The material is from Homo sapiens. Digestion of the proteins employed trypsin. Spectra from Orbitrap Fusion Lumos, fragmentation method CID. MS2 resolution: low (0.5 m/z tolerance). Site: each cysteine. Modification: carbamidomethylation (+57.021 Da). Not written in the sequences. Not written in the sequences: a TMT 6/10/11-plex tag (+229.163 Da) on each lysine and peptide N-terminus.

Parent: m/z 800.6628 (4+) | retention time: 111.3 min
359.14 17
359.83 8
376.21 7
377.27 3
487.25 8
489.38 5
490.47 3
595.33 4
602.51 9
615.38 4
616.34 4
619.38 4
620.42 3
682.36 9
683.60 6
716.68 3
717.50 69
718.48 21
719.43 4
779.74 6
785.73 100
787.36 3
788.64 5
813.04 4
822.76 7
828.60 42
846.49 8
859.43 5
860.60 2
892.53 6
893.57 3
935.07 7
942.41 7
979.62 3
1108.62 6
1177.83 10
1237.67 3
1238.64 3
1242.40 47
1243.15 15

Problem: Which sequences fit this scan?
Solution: FAFSPLSEEEEEDEQKEPMLK (prob. 0.99)

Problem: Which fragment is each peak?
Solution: 359.14: y4(2+) or y1-NH3 | 376.21: y1 | 377.27: b1 | 489.38: y2 | 595.33: b3 | 602.51: y6(2+) | 682.36: b4 | 717.50: y4 | 718.48: y4+i | 788.64: y9(2+) | 813.04: b12(2+) | 828.60: y5-H2O or b17(3+) | 846.49: y5 | 892.53: b6 | 893.57: b6+i | 935.07: b14(2+) | 979.62: b7 | 1108.62: b8 | 1177.83: b16(2+) | 1237.67: b9 | 1238.64: b9+i | 1242.40: b17(2+)

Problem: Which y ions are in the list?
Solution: y1, y2, y4, y5, y6 and y9.

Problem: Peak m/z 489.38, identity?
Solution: The annotation at m/z 489.38 is y2, which stands for the last 2 residues (LK), charge 1+.

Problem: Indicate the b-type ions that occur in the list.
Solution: b1, b3, b4, b6, b7, b8, b9, b12, b14, b16 and b17.